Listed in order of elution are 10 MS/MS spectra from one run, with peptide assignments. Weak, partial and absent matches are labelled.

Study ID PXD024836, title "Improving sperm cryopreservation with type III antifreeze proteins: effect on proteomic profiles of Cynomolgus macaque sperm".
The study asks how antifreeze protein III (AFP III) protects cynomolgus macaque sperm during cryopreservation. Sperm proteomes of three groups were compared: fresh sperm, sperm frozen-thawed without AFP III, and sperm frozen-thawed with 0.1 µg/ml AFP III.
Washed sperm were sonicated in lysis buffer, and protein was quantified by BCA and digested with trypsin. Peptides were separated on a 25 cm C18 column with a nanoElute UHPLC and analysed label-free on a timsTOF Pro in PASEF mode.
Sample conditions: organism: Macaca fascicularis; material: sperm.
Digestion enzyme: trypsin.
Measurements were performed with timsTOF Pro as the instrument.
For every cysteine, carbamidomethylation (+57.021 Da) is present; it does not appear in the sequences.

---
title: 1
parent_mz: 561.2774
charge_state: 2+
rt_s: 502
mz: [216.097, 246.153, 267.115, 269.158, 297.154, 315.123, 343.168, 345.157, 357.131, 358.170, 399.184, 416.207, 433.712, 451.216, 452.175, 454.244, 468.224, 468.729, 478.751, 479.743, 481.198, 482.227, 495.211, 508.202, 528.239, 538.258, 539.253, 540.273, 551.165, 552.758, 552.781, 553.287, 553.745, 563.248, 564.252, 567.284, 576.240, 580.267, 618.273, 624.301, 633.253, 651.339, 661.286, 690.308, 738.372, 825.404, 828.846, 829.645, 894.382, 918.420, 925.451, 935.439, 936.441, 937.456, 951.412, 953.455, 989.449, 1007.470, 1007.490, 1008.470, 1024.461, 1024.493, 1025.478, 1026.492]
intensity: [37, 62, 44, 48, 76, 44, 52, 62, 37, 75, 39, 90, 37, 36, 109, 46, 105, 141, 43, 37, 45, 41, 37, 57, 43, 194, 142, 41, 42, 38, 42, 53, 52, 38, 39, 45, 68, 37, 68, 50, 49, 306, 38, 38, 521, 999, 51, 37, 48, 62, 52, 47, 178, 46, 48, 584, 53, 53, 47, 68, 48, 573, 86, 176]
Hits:
* PAQSSLYEAR, 99%
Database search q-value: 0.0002; Order not shown by the fragments: Y7-E8, A9-R10
Assigned peaks: 246.15 is y2; 538.26 is y4; 651.34 is y5; 738.37 is y6; 825.40 is y7; 953.46 is y8; 1024.49 is y9; 297.15 is b3; 358.17 is y3-NH3; 935.44 is y8-H2O; 936.44 is y8-NH3; 468.22 is y8-H2O++; 1007.47 is y9-NH3; 269.16 is a3; 552.76 is precursor-NH3++; 216.10 is internal-QS; 416.21 is internal-QSSL; 451.22 is internal-SSLY

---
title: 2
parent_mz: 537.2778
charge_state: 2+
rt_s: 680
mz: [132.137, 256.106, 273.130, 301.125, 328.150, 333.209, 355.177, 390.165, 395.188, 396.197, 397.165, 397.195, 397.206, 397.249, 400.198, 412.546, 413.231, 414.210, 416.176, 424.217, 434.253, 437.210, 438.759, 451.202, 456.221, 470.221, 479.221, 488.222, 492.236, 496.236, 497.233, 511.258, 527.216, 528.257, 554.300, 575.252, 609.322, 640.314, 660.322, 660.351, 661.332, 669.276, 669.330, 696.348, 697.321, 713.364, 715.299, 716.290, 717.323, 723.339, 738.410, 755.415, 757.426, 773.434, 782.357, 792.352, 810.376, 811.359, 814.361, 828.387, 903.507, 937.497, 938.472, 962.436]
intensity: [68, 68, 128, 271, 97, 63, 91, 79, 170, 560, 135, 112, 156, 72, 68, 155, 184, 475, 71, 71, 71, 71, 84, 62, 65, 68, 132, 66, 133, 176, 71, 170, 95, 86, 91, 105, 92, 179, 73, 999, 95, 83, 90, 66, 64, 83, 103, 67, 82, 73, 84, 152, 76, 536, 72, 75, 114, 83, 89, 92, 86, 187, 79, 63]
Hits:
* HYLPETSVK, 98%
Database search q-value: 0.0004; Order not shown by the fragments: H1-Y2, V8-K9
Assigned peaks: 333.21 is y3; 434.25 is y4; 660.35 is y6; 773.43 is y7; 301.13 is b2; 414.21 is b3; 511.26 is b4; 640.31 is b5; 828.39 is b7; 755.42 is y7-H2O; 396.20 is b3-H2O; 723.34 is b6-H2O; 810.38 is b7-H2O; 273.13 is a2

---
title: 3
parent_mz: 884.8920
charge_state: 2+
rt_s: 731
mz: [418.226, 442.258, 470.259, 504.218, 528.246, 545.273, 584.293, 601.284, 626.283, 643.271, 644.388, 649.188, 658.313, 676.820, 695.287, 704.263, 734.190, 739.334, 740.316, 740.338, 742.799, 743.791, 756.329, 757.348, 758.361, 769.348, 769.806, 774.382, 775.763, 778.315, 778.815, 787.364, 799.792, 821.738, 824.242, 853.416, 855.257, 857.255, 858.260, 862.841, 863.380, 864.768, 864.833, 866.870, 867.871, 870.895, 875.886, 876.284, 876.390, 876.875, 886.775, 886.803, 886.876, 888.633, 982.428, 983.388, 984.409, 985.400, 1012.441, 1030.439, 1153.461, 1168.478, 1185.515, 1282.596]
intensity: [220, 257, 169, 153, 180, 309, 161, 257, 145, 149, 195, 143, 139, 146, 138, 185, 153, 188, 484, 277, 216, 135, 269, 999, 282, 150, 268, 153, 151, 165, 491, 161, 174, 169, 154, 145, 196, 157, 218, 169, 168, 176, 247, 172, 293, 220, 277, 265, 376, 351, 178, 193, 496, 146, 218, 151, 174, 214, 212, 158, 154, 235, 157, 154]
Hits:
* LVAGEMGQ(-nh3)NEPDQGGQR, 25%
* LVAGEMGQN(-nh3)EPDQGGQR, 10%
These differ only in where the modification sits.
Assigned peaks, assuming the first: 545.27 is y5; 757.35 is y7; 1168.48 is y11; 778.82 is y15++; 470.26 is b5; 601.28 is b6; 658.31 is b7; 769.35 is b8; 1012.44 is b10; 528.25 is y5-NH3; 643.27 is y6-NH3; 739.33 is y7-H2O; 740.34 is y7-NH3; 982.43 is y9-H2O; 983.39 is y9-NH3; 769.81 is y15-H2O++; 442.26 is a5; 875.89 is precursor-H2O++; 876.39 is precursor-NH3++

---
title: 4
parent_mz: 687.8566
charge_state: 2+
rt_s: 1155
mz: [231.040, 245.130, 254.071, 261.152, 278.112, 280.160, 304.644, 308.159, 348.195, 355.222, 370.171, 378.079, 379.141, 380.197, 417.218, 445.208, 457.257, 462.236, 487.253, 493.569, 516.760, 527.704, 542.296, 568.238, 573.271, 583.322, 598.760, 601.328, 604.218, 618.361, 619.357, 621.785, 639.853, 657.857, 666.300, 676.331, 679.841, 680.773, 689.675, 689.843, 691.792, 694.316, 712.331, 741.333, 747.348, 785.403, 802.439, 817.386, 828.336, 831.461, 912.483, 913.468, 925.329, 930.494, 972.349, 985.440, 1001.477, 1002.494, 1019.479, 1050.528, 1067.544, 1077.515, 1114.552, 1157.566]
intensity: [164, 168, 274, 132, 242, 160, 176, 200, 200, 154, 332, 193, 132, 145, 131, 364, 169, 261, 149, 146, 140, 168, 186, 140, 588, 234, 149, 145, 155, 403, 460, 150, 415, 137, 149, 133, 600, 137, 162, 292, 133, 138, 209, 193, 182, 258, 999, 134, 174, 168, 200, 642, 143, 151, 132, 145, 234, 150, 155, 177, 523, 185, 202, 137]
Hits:
* N(-nh3)PLHQPSPFLNK, 70%
Assigned peaks: 261.15 is y2; 618.36 is y5; 802.44 is y7; 930.49 is y8; 1067.54 is y9; 308.16 is b3; 445.21 is b4; 573.27 is b5; 1001.48 is b9; 1114.55 is b10; 601.33 is y5-NH3; 785.40 is y7-NH3; 912.48 is y8-H2O; 913.47 is y8-NH3; 1050.53 is y9-NH3; 370.17 is b7-H2O++; 280.16 is a3; 417.22 is a4; 542.30 is internal-PSPFL

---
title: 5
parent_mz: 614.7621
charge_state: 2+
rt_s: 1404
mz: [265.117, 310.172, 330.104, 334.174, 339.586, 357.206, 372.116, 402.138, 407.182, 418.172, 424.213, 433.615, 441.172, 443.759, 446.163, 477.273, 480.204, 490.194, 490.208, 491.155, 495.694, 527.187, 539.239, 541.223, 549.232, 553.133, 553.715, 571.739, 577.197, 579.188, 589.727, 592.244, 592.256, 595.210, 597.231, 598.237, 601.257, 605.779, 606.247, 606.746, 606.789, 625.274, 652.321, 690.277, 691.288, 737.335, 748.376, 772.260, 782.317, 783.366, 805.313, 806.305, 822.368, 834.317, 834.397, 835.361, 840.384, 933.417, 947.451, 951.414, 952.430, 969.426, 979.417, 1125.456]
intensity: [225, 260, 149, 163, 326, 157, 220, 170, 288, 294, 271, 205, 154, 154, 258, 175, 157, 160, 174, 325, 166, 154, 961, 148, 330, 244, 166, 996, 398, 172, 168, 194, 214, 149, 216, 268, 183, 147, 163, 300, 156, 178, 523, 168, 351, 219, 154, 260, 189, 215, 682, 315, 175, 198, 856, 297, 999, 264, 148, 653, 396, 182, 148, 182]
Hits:
* NYE(-h2o)GMIDNYK, 85%
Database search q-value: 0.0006; Order not shown by the fragments: N1-Y2, Y9-K10
Assigned peaks: 310.17 is y2; 424.21 is y3; 539.24 is y4; 652.32 is y5; 783.37 is y6; 840.38 is y7; 951.41 is y8; 446.16 is b4; 577.20 is b5; 690.28 is b6; 805.31 is b7; 407.18 is y3-NH3; 822.37 is y7-H2O; 549.23 is y9-NH3++; 372.12 is b3-NH3; 606.25 is precursor-NH3++

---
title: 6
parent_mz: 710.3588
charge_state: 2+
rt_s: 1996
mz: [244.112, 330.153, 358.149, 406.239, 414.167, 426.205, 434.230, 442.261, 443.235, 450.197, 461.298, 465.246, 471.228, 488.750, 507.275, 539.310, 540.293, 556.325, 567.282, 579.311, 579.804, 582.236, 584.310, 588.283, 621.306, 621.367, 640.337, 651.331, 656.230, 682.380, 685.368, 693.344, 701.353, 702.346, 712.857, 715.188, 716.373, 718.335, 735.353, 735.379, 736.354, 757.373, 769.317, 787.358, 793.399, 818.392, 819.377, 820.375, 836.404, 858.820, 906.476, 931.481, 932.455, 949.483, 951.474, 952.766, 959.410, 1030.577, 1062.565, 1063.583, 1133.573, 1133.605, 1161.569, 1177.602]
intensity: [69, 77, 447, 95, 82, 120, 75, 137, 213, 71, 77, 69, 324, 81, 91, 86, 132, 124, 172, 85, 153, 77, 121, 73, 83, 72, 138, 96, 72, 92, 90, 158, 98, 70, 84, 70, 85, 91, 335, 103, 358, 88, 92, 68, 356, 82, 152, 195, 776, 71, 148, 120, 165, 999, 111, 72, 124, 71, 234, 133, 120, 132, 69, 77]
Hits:
* GWNILTNSEK(carb)SK, 35%
Assigned peaks: 621.31 is y5; 735.35 is y6; 836.40 is y7; 949.48 is y8; 1062.57 is y9; 358.15 is b3; 471.23 is b4; 584.31 is b5; 685.37 is b6; 718.34 is y6-NH3; 818.39 is y7-H2O; 819.38 is y7-NH3; 931.48 is y8-H2O; 932.46 is y8-NH3; 579.80 is y10-H2O++; 567.28 is b5-NH3; 330.15 is a3; 443.24 is a4; 701.35 is precursor-H2O++; 442.26 is internal-NILT

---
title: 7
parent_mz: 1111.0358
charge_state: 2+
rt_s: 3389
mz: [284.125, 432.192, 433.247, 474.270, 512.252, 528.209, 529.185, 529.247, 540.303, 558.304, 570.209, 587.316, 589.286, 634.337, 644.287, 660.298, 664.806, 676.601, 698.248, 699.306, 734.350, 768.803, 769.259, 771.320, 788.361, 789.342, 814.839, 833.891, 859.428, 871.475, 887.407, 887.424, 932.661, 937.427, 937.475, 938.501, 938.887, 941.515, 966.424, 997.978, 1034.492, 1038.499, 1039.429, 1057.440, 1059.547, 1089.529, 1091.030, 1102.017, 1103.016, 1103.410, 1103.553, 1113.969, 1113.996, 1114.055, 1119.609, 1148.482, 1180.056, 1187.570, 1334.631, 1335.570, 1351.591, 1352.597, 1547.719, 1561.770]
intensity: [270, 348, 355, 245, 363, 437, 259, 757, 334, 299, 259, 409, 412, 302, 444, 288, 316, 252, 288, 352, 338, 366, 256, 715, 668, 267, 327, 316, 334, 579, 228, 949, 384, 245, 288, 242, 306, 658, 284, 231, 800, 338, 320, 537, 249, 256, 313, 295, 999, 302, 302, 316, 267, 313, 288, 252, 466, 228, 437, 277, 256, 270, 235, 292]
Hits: not identified

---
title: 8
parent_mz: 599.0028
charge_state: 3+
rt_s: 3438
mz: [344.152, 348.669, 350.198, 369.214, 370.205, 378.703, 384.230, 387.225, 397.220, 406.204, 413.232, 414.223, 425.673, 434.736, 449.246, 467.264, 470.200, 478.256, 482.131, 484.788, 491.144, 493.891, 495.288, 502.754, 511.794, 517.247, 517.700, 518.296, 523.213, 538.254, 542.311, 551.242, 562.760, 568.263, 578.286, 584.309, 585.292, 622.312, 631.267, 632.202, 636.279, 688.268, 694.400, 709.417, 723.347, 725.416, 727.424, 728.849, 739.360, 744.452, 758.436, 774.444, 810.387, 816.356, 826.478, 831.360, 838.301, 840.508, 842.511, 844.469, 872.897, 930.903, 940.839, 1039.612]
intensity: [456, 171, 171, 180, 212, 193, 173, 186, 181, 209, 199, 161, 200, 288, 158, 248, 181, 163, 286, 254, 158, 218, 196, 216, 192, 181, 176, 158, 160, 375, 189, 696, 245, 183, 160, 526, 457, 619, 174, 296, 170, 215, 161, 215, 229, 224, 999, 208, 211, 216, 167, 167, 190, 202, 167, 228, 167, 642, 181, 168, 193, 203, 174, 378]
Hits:
* TNQQLK(carb)AQLEGIIAPK, 40%
Assigned peaks: 727.42 is y7; 840.51 is y8; 484.79 is y9++; 1039.61 is y10; 344.15 is b3; 585.29 is b5; 378.70 is b6++; 414.22 is b7++; 478.26 is b8++; 709.42 is y7-H2O; 511.79 is y10-NH3++; 568.26 is b5-NH3; 739.36 is b6-NH3; 810.39 is b7-NH3; 370.21 is internal-QQL

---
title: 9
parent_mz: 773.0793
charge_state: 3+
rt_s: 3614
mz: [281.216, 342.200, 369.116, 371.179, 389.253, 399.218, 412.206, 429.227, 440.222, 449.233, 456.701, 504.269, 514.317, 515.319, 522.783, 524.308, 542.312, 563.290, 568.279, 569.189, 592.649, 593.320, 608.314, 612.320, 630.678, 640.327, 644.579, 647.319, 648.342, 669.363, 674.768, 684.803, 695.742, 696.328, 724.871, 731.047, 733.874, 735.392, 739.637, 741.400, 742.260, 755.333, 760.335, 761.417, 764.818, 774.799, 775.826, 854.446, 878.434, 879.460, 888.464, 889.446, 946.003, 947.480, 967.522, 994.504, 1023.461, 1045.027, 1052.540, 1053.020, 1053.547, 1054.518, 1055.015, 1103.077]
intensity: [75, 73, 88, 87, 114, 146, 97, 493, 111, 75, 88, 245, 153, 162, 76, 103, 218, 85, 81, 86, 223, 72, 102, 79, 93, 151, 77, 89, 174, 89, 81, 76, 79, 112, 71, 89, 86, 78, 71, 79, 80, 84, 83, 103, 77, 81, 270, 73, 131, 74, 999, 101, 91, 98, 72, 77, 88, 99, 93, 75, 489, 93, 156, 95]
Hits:
* LVTDLPNVQQEIVNIHN(deam)TLR, 60%
Assigned peaks: 389.25 is y3; 504.27 is y4; 967.52 is y8; 669.36 is y11++; 888.46 is y15++; 429.23 is b4; 542.31 is b5; 724.87 is y12-NH3++; 879.46 is y15-H2O++; 524.31 is b5-H2O; 735.39 is b7-H2O; 514.32 is a5; 342.20 is internal-EIV; 696.33 is internal-PNVQQE

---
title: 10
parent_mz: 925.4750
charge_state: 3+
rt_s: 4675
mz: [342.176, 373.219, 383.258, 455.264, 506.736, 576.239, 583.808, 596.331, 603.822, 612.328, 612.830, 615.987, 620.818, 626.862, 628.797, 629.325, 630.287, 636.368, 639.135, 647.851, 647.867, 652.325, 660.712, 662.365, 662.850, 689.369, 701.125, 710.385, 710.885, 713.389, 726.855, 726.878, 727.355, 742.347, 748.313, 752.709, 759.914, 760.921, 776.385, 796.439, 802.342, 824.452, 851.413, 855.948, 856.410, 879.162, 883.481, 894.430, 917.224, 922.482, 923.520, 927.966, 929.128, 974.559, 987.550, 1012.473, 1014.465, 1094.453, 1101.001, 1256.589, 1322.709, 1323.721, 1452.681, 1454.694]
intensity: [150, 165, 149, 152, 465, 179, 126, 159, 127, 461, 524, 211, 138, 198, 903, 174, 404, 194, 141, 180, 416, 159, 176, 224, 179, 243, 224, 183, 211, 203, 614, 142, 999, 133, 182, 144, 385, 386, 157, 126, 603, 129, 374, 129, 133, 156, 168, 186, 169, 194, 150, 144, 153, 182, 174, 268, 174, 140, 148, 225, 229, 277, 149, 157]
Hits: no peptide assigned